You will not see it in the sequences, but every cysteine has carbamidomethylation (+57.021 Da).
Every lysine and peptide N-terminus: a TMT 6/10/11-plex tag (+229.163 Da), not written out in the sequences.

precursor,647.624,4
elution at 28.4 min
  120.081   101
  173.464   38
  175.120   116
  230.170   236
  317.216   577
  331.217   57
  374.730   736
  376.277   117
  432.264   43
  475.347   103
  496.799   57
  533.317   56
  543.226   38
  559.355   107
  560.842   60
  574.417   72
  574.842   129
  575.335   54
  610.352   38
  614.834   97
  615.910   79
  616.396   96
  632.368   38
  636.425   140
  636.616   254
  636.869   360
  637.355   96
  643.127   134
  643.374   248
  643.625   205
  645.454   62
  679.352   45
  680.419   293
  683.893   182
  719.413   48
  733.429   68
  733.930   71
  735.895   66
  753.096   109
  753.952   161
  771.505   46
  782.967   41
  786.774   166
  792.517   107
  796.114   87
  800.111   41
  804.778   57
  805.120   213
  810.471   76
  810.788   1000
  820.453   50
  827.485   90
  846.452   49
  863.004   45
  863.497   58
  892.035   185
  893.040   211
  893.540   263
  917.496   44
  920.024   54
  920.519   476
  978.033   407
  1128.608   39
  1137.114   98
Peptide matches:
1. TTTINKLEFFADDTKR (confidence 99%)
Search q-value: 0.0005
Protein's organism: Chlamydomonas reinhardtii
Measured neutral mass: 2586.467 Da
Residues whose order the peaks leave open: I4-K6, T14-K15
Identified fragments: y4++ = 374.730, y3++ = 317.216, b12++ = 920.519, b13++ = 978.033, b8++ = 680.419, precursor-NH3++++ = 643.374, cleaved tag = 230.170, b15+++ = 805.120, precursor-NH3++++ isotope = 643.625, b9++ = 753.952, precursor-H2O++++ = 643.127, y1 = 175.120, y15+++ = 753.096, b6++ = 559.355, imm(F) = 120.081, y8++ = 614.834, y3-NH3 = 616.396, b10++ = 827.485, y10++ = 735.895, b1 = 331.217, b3 = 533.317, y5-NH3 = 846.452, y14+++ = 719.413, y9++ = 679.352, b11++ = 863.004, y6-NH3 = 917.496, b2 = 432.264

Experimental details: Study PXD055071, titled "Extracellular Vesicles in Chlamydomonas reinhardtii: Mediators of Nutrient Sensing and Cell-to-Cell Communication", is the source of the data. Species: Chlamydomonas reinhardtii. Sample details: material: extracellular vesicles from culture medium. Proteolytic enzyme: trypsin. Instrument: Orbitrap Fusion (fragmentation by HCD).